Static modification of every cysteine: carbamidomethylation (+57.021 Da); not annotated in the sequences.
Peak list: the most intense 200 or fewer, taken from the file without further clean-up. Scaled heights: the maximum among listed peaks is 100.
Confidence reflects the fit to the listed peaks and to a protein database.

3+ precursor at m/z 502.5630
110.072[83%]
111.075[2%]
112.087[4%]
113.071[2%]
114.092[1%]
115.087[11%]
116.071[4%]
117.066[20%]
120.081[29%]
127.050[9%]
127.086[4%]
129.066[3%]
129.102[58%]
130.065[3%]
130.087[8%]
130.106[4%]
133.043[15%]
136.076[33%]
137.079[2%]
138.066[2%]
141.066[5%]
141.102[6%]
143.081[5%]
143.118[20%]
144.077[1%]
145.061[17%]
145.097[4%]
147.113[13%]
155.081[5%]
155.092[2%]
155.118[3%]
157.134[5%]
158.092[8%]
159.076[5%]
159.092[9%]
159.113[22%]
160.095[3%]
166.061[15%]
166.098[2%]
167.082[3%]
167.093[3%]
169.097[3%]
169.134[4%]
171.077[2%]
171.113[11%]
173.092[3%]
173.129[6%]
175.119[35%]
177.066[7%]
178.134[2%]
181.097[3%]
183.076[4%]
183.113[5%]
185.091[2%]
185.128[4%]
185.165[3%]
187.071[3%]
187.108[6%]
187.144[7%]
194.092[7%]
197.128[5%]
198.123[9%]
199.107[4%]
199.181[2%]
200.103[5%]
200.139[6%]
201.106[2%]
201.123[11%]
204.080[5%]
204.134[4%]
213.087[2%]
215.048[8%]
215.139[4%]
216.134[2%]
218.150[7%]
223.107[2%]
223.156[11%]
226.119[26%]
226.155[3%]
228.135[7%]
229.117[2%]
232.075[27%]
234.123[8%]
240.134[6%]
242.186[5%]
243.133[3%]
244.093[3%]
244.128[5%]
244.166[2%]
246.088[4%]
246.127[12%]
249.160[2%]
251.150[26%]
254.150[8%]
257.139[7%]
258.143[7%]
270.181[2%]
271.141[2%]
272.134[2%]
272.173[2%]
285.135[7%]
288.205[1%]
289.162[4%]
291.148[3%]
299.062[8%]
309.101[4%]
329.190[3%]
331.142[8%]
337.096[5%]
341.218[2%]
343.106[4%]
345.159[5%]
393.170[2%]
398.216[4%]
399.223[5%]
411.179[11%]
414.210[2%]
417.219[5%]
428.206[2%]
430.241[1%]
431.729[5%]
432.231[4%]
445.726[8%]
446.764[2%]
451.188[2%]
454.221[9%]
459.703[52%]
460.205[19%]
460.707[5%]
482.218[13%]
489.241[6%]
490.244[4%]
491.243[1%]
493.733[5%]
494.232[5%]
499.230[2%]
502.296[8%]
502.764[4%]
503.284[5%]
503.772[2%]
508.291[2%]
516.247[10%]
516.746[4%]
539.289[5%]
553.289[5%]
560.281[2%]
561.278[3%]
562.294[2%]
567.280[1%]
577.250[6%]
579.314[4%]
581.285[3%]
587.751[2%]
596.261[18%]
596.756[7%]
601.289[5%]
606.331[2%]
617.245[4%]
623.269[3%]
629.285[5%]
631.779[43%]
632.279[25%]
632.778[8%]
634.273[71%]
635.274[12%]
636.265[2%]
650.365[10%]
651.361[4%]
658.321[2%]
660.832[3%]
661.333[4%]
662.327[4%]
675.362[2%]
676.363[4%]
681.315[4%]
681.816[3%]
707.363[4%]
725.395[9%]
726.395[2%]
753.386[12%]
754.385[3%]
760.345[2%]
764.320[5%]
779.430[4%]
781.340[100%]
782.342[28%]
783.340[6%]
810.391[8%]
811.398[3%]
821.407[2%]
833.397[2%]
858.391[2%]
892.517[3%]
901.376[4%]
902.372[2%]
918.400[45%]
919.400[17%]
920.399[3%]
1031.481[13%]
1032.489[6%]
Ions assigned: 175.119: y1, 289.162: y2, 417.219: y3, 577.250: y4, 634.273: y5, 781.340: y6, 918.400: y7, 459.703: y7²⁺, 1031.481: y8, 516.247: y8²⁺, 596.261: y9²⁺, 631.779: y10²⁺, 681.315: y11²⁺, 145.061: b2, 244.128: b3, 158.092: y1-NH3, 272.134: y2-NH3, 617.245: y5-NH3, 764.320: y6-NH3, 901.376: y7-NH3, 451.188: y7-NH3²⁺, 587.751: y9-NH3²⁺, 623.269: y10-NH3²⁺, 127.050: b2-H2O, 226.119: b3-H2O, 117.066: a2, 216.134: a3, 143.118: internal VA-CO, 159.113: internal SV-CO, 169.097: internal SV-H2O, 171.113: internal VA, 187.108: internal SV, 204.080: internal AC-CO, 223.156: internal LH-CO, 232.075: internal AC, 240.134: internal SVA-H2O, 251.150: internal LH, 257.139: internal HF-CO, 258.143: internal SVA, 285.135: internal HF, 331.142: internal VAC, 345.159: internal ACL, 398.216: internal LHF, 411.179: internal CLH, 482.218: internal ACLH, 110.072: H immonium, 112.087: R-NH3 immonium, 120.081: F immonium, 133.043: C(cam) immonium, 111.075: H immonium isotope, 460.205: y7²⁺ isotope, 460.707: y7²⁺ 2nd isotope, 516.746: y8²⁺ isotope, 632.279: y10²⁺ isotope, 632.778: y10²⁺ 2nd isotope, 635.274: y5 isotope, 681.816: y11²⁺ isotope, 782.342: y6 isotope, 783.340: y6 2nd isotope, 902.372: y7-NH3 isotope, 919.400: y7 isotope, 920.399: y7 2nd isotope, 1032.489: y8 isotope
Proposed sequence: GSVACLHFGCQNR
Posterior probability: 99%
Modified residues: only the fixed ones | Elemental formula: C61H96N22O19S2 | Calculated mass: 1504.6664 Da | Error: +0.5 ppm | Bonds covered: 11 of 12 | Species: Phaeodactylum tricornutum | Residues the ladder does not order: G1-S2

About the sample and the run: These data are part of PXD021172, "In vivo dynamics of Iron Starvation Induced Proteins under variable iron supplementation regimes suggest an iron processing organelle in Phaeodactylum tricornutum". Origin (species): Phaeodactylum tricornutum. Sample details: material: cells. The proteins underwent trypsin digestion. The instrument was Q Exactive Plus.